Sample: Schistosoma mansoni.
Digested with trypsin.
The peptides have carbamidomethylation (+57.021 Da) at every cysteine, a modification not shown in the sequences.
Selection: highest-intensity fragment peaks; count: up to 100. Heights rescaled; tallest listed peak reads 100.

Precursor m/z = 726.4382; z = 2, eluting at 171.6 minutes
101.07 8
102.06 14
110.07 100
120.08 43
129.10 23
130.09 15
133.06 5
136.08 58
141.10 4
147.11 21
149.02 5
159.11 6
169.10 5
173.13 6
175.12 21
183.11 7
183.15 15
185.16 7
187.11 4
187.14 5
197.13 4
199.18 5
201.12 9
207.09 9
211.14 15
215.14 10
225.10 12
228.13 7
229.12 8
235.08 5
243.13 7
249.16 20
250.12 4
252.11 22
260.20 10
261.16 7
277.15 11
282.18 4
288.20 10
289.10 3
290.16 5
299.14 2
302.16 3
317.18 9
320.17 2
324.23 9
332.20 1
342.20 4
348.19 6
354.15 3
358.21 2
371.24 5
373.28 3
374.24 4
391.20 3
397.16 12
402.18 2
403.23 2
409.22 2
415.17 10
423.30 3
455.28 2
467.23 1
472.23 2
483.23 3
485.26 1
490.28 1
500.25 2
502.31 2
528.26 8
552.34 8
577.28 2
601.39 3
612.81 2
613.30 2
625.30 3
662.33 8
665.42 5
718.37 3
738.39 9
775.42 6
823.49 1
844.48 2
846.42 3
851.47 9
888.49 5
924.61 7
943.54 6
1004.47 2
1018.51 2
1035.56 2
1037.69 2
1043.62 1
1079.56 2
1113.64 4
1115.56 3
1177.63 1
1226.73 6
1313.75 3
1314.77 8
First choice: HNYLPLIVELLK
Match probability: 0.99
Elemental formula: C70H114N16O17
Explained intensity: 47%
Organism: Schistosoma mansoni
Order taken from the database: H1-N2, V8-E9
Fragment matches: imm. E (102.06), imm. H (110.07), y1-H2O (129.10), y1-NH3 (130.09), imm. Y (136.08), y1 (147.11), b2-NH3 (235.08), b2 (252.11), y2 (260.20), internal LPL (324.23), internal IVE (342.20), y3 (373.28), internal NYL (391.20), b3-H2O (397.16), b3 (415.17), internal PLIV (423.30), internal LIVE (455.28), b4 (528.26), internal PLIVE (552.34), y5 (601.39), b5 (625.30), internal PLIVEL (665.42), b6 (738.39), b7 (851.47), y8 (924.61), y9 (1037.69)